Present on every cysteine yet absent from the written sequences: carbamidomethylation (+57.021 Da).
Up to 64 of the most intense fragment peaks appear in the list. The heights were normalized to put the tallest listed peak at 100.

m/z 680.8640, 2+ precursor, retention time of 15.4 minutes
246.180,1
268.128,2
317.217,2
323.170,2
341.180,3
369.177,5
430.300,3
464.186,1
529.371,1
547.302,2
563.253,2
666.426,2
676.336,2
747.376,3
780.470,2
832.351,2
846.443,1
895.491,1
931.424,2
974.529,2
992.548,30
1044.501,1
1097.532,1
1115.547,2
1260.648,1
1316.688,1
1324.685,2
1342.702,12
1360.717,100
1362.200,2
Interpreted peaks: 246.180 y2, 268.128 b3, 317.217 y3, 341.180 a4, 369.177 b4, 430.300 y4, 464.186 int(PDNH), 529.371 y5, 547.302 y10²⁺, 563.253 int(PDNHV), 666.426 y6, 676.336 int(PDNHVL), 780.470 y7, 832.351 b8, 895.491 y8, 931.424 b9, 974.529 y9-H2O, 992.548 y9, 1044.501 b10, 1097.532 b11-H2O, 1115.547 b11, 1360.717 prec
Hits:
1) LN(-nh3)GTPDNHVLAVK [70%]
Neutral mass: 1359.713 Da

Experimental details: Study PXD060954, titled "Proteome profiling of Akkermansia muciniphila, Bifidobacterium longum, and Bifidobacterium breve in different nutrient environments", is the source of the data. Sampled organism(s): Akkermansia muciniphila ATCC BAA-835. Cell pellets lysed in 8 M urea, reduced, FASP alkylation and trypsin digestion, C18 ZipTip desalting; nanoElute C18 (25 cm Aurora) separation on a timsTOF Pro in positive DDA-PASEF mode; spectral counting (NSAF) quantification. Sample details: strain: ATCC BAA-835; treatment: monoculture; medium: BHI base medium; material: cell pellet; time: 24 h. Digest: trypsin. Source instrument: timsTOF Pro.